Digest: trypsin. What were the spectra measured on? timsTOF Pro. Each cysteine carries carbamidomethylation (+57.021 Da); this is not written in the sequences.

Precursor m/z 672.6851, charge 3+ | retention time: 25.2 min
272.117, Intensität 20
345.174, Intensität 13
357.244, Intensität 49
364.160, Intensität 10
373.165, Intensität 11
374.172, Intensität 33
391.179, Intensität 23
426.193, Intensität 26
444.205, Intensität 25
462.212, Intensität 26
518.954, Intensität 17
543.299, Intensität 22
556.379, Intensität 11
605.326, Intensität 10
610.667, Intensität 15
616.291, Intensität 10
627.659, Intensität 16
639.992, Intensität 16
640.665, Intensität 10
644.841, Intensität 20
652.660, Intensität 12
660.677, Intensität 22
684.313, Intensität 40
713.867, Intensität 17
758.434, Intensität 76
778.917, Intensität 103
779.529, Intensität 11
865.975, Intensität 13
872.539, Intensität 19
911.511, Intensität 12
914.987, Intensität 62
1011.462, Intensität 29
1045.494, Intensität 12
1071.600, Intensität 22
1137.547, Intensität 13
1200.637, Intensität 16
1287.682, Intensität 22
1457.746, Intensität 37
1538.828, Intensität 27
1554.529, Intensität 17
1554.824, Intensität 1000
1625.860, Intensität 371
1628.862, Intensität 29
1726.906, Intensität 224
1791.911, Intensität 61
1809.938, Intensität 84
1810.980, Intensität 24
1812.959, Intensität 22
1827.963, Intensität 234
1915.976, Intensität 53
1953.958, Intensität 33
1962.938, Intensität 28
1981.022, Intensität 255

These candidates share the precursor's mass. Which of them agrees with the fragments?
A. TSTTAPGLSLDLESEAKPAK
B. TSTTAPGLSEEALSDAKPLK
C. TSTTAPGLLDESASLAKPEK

B, i.e. TSTTAPGLSEEALSDAKPLK. b and y ions matched in the spectrum: 9 for A, 13 for B and 8 for C.

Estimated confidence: 0.99
Peaks accounted for: 357.244: y3; 556.379: y5; 758.434: y7; 1071.600: y10; 1200.637: y11; 1287.682: y12; 1457.746: y14; 1554.824: y15; 1625.860: y16; 1726.906: y17; 1827.963: y18; 391.179: b4; 462.212: b5; 616.291: b7; 1809.938: y18-H2O; 272.117: b3-H2O; 373.165: b4-H2O; 444.205: b5-H2O